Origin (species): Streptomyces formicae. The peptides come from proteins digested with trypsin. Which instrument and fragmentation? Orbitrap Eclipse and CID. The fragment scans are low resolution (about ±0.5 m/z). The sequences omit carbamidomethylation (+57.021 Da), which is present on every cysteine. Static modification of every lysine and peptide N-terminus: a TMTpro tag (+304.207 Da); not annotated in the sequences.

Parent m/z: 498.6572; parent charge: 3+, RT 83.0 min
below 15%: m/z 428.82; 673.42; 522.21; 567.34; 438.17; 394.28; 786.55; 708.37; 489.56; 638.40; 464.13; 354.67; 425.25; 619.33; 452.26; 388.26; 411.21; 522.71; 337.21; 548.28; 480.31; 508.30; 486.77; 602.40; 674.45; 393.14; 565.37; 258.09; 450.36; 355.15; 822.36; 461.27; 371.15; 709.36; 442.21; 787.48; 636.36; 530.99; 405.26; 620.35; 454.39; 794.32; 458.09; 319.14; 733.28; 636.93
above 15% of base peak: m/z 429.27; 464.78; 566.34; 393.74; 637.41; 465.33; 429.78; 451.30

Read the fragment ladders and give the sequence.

Precursor m/z 498.6572 at 3+ works out to 1492.950 Da neutral mass.

y ions: C-terminus first, starting mass water plus a proton (19.018):
y1 451.30: +432.28 = K(+304.21)
y2 566.34: +115.04 = D
y3 637.41: +71.07 = A
y4 708.37: +70.96 = A
Spacing between the final y ion and MH+: 785.59 = a stretch that the mass alone does not identify

b-ion ladder, read starting at the N-terminus, from a single proton (1.007):
b? 602.40: +601.39 = a gap that fits C(+57.02) + H, after taking off the terminal +304.21 (order open)
b? 673.42: +71.02 = A
b? 786.55: +113.13 = L/I

Partial sequence: {601.39}ALAADK. Mass does not tell L from I, so L stands for either.

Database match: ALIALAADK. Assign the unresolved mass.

The gap of 601.39 is [+304.2071]-ALI, calculated 601.412.
The whole peptide comes to 1492.947 Da, against 1492.950 measured.

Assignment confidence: 99%
Fragment assignments: b6^2+ = 429.27, b7^2+ = 464.78, y2 = 566.34, b5^2+ = 393.74, y3 = 637.41, y1 = 451.30, b4 = 673.42, b8^2+ = 522.21, y2 M+1 = 567.34, y6-NH3^2+ or y6-H2O^2+ = 438.17, b5 = 786.55, y4 = 708.37, y3 M+1 = 638.40, y4^2+ = 354.67, y3-H2O = 619.33, y1 M+1 = 452.26, y5^2+ = 411.21, b4^2+ = 337.21, y2-H2O = 548.28, b3 = 602.40, b4 M+1 = 674.45, y4 M+1 = 709.36, b5 M+1 = 787.48, y3-H2O M+1 = 620.35